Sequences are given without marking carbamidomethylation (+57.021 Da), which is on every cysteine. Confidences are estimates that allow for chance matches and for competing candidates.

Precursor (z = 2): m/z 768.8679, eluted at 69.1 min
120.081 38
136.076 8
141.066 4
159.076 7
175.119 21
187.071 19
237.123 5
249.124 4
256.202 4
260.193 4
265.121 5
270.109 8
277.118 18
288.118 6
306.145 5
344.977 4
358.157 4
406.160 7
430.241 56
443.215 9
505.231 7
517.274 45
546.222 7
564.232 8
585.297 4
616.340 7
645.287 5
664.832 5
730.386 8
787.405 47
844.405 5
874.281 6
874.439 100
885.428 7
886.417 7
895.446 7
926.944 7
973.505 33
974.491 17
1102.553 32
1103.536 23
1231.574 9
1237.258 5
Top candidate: GTFEEVSGNVSPGTR (prob. 99%)
PTMs: none | Formula: C64H101N19O25 | Precursor error: -0.2 ppm | Source protein: Fibrinogen alpha chain (FGA, P02671) | Location: 411-425
Peak identities:
m/z 175.119: y1
m/z 430.241: y4
m/z 517.274: y5
m/z 616.340: y6
m/z 730.386: y7
m/z 787.405: y8
m/z 874.439: y9
m/z 973.505: y10
m/z 1102.553: y11
m/z 159.076: b2
m/z 306.145: b3
m/z 564.232: b5
m/z 141.066: b2-18
m/z 546.222: b5-18
m/z 645.287: b6-18
m/z 249.124: int(TF)
m/z 277.118: int(FE)
m/z 406.160: int(FEE)
m/z 505.231: int(FEEV)
m/z 120.081: Imm-F

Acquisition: Sample from Homo sapiens. The sample: strain: OVCAR433; material: exosomes from cell culture; health: epithelial ovarian cancer; method: Q Exactive LC-MS/MS. The method of fragmentation was HCD.